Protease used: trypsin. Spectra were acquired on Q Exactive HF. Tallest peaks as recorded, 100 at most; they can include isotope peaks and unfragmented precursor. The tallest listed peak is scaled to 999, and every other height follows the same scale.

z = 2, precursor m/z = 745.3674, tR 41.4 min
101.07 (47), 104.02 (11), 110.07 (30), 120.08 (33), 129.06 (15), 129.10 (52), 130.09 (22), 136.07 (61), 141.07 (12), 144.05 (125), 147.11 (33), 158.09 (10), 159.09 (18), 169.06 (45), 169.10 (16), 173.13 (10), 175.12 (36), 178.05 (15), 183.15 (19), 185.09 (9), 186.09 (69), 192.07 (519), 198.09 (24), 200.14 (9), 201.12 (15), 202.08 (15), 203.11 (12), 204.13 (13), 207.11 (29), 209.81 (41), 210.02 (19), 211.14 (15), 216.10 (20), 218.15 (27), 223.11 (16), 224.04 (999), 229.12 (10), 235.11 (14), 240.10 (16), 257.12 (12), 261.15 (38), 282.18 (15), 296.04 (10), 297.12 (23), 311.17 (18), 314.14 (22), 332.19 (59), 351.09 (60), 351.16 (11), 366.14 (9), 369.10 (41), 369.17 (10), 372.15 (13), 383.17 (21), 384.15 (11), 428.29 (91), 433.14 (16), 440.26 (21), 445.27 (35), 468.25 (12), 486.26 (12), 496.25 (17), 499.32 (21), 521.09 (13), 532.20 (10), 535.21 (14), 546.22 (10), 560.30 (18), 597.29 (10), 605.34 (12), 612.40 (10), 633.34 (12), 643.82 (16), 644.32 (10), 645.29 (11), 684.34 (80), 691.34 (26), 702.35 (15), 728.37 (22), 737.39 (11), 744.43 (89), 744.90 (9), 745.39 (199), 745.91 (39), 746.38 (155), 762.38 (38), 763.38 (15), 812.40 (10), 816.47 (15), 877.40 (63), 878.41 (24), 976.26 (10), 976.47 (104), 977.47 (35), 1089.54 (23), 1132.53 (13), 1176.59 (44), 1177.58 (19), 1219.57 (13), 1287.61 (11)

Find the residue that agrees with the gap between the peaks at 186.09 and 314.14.
The residue mass of glutamine (Q) is 128.06, which matches the gap of 128.05.

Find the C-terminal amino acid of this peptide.
Lysine, written K.

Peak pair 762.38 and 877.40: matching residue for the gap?
The difference is 115.02, which corresponds to aspartate (D), residue mass 115.03.

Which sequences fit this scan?
- GQQSIVDAMDIAGGK	99%

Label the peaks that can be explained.
y1 (147.11), y2 (204.13), y3 (261.15), y4 (332.19), y5 (445.27), y6 (560.30), y7 (691.34), y8 (762.38), y9 (877.40), y10 (976.47), y11 (1089.54), y12 (1176.59), b2 (186.09), b3 (314.14), y1-H2O (129.10), y1-NH3 (130.09), y13-NH3 (1287.61), y13-H2O++ (643.82), b2-NH3 (169.06), b3-NH3 (297.12), b4-H2O (383.17), b4-NH3 (384.15), b5-H2O (496.25), a2 (158.09), int DAMD (433.14), imm. Q (101.07), y13-H2O++ M+1 (644.32), y8 M+1 (763.38), y9 M+1 (878.41), y10 M+1 (977.47)

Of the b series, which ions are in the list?
b2 and b3.